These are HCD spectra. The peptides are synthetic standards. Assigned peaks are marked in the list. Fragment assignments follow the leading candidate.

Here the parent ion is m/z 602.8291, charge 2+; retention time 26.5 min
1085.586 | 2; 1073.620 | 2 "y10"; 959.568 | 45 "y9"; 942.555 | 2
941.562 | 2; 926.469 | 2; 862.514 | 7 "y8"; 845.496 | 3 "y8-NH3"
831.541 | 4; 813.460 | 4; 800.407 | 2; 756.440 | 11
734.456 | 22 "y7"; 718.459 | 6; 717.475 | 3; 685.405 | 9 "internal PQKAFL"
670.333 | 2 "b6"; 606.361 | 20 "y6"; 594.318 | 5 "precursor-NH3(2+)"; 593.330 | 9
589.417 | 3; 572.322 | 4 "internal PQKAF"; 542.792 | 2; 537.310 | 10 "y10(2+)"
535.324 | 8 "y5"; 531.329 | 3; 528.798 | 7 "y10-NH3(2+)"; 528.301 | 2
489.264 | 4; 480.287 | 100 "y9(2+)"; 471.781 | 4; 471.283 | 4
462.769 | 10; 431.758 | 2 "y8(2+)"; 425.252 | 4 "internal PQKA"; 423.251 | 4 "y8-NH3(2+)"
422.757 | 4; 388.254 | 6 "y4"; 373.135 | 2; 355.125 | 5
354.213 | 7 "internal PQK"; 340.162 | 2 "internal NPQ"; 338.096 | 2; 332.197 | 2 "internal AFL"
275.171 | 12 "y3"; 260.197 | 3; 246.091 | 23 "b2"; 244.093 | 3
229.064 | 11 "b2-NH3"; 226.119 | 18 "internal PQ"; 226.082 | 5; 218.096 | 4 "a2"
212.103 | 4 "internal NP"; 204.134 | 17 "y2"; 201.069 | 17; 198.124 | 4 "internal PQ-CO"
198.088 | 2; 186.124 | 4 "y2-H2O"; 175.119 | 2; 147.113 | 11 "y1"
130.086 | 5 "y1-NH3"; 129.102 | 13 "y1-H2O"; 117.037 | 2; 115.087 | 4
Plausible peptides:
1) MNPQKAFLAGK [confident, 99%]
Molecular formula: C54H89N15O14S; Precursor mass error: +0.2 ppm; Share of listed intensity explained: 75%; Bond coverage: 10 of 10; Precursor neutral mass: 1203.644 Da; Order not fixed by the main ion series: none